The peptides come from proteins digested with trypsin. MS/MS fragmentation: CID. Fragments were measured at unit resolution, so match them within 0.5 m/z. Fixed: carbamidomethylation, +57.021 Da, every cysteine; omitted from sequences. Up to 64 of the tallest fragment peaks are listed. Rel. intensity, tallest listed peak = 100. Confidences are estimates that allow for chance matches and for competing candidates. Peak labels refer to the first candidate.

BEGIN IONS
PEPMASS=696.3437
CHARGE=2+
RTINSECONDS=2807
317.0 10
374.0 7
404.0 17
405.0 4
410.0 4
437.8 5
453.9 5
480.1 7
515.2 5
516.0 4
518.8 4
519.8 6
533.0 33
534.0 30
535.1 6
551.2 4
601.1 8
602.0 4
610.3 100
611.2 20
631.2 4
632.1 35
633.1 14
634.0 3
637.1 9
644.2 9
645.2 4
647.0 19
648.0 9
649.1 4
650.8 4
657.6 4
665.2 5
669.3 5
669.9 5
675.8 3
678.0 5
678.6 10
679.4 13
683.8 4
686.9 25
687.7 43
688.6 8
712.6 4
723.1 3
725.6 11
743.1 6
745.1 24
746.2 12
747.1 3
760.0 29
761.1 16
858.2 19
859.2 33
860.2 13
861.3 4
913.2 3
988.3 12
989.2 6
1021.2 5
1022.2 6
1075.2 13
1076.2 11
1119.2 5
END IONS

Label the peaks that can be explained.
- 404.0: y3 +NDR
- 533.0: y4 +E
- 632.1: y5 +V
- 745.1: y6 +I
- 858.2: y7 +L
- 1021.2: y8 +Y
- 610.3: y10++ +PT
- 534.0: b5
- 647.0: b6 +L
- 859.2: b8 +IV
- 988.3: b9 +E
- 601.1: y10-H2O++
- 405.0: y3 iso1
- 535.1: b5 iso1
- 633.1: y5 iso1
- 648.0: b6 iso1
- 746.2: y6 iso1
- 860.2: b8 iso1
- 989.2: b9 iso1

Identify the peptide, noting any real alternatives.
GDPTYLIVENDR (confidence 99%)

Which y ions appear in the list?
y3, y4, y5, y6, y7, y8 and y10.

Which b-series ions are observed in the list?
b5, b6, b8 and b9.